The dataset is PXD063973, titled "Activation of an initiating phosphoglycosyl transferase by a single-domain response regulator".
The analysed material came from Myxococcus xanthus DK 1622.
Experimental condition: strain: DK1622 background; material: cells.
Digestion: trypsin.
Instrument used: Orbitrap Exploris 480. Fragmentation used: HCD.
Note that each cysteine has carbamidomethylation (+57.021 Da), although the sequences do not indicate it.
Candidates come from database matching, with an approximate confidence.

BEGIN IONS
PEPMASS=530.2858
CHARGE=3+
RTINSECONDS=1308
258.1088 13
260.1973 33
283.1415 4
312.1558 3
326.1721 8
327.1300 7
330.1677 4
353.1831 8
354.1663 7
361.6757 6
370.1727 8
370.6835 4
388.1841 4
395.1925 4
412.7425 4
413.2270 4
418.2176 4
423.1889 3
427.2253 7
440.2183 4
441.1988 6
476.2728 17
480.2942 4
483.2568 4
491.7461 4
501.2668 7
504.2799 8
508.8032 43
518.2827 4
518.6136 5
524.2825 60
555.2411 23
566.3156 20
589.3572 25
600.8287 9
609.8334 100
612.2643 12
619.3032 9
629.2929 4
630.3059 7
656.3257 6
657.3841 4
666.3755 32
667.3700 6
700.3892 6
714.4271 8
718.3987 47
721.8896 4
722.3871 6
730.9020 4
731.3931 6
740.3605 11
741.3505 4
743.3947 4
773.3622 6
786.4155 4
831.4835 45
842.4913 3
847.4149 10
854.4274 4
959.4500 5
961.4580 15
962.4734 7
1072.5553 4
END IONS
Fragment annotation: {"y2": 260.1973, "y4": 476.2728, "y5": 589.3572, "y6": 718.3987, "y7": 831.4835, "y8^2": 480.2942, "y9^2": 508.8032, "y10^2": 566.3156, "y11^2": 609.8334, "y12^2": 666.3755, "y13^2": 730.9020, "b2": 258.1088, "y6-H2O": 700.3892, "y11-H2O^2": 600.8287, "y13-H2O^2": 721.8896, "y13-NH3^2": 722.3871, "b3-H2O": 353.1831, "b3-NH3": 354.1663, "b4-H2O": 440.2183, "b4-NH3": 441.1988, "b5-H2O": 555.2411, "b6-H2O": 612.2643, "b7-H2O": 740.3605, "b7-H2O^2": 370.6835, "b8-NH3": 854.4274, "b8-H2O^2": 427.2253, "b9-H2O^2": 491.7461, "b12-H2O^2": 656.3257, "precursor-H2O^3": 524.2825, "int. EIS-H2O": 312.1558, "int. EIS": 330.1677, "int. SDGK": 388.1841}
Peptide call: QEISDGKIELSELK - very strong, 99%
Modified residues: none
Theoretical neutral mass: 1587.8356 Da
Bonds covered: 11 of 13
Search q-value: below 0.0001
Source protein: Chemotaxis protein MotB (MXAN_0855, Q1DE07)
Protein positions: 134-147